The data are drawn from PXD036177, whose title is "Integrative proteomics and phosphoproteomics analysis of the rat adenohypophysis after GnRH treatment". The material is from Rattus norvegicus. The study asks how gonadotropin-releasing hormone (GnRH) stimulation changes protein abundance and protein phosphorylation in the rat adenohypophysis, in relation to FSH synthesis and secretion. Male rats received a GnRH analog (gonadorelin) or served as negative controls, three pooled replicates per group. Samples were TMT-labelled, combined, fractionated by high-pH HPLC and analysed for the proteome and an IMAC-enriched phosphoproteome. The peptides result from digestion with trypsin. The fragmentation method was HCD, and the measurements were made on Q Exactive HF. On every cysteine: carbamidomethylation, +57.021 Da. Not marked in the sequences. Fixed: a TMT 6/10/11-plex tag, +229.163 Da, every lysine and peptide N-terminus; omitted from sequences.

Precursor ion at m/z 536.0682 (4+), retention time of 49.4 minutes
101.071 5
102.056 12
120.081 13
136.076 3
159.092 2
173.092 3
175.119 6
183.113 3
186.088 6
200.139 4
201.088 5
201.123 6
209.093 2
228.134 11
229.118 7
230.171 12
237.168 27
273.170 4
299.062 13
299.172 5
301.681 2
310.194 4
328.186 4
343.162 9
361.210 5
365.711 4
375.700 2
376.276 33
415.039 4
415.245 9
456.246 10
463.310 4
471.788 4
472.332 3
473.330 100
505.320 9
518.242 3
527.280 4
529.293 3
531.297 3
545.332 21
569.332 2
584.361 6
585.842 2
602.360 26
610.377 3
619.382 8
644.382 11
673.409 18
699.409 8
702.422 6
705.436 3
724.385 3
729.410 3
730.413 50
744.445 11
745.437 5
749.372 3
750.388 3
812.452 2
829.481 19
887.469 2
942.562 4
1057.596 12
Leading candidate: MIAGQVLDINLAAEPK (prob. 0.99)
Chemical formula: C90[13C]8H167N21[15N]2O27S; Calculated monoisotopic mass: 2140.2332 Da; Protein: Heterogeneous nuclear ribonucleoprotein C (Hnrnpc, G3V9R8); Residues: 74-89; Species: Rattus norvegicus; Neutral mass: 2140.244 Da; Residues the ladder does not order: I2-A3, I9-L11, A13-E14
Annotated peaks: 101.071 Q immonium; 102.056 E immonium; 173.092 int. AE-CO; 186.088 int. GQ; 200.139 int. QV-CO; 201.088 int. AE; 201.123 int. LD-CO; 228.134 int. QV; 229.118 int. LD; 230.171 whole tag; 237.168 y2^2+; 299.172 int. NLA; 328.186 int. VLD; 343.162 int. DIN; 361.210 b1; 376.276 y1; 456.246 int. QVLD; 473.330 y2; 545.332 b3; 584.361 y3-H2O; 602.360 b4; 673.409 y4; 702.422 a5; 730.413 b5; 744.445 y5; 812.452 b6-NH3; 829.481 b6; 942.562 b7; 1057.596 b8